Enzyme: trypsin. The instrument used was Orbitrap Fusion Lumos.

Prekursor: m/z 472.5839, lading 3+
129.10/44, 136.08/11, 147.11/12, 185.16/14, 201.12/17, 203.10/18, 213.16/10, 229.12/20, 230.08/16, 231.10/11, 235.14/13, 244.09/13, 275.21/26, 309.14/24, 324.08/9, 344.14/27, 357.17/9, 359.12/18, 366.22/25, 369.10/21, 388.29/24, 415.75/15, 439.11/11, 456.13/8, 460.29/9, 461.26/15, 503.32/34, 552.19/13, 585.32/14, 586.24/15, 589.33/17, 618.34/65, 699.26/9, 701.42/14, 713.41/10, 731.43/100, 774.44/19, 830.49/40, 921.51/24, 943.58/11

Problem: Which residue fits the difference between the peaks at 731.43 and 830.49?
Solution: It works out to 99.06, which fits valine (V) (residue mass 99.07).

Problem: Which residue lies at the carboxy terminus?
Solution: K = lysine.

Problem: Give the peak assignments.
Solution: 129.10 (y1-H2O), 147.11 (y1), 185.16 (int LV-CO), 201.12 (int DL-CO), 213.16 (int LV), 229.12 (int DL), 230.08 (b2), 244.09 (int DQ), 275.21 (y2), 344.14 (int LDD), 357.17 (int QDL), 359.12 (int DQD), 366.22 (y6^2), 388.29 (y3), 415.75 (y7^2), 456.13 (b4-NH3), 503.32 (y4), 585.32 (y10-NH3^2), 586.24 (b5), 618.34 (y5), 713.41 (y6-H2O), 731.43 (y6), 830.49 (y7), 943.58 (y8)

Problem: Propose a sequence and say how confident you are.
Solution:
  NDQDLVLDDIKK, 99%

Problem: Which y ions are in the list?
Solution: y1, y2, y3, y4, y5, y6, y7 and y8.

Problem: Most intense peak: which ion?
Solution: The ion observed at m/z 731.43 is y6. It represents the last 6 residues (LDDIKK), charge 1+.

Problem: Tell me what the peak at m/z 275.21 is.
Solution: m/z 275.21 is due to y2, that is, the last 2 residues (KK), charge 1+.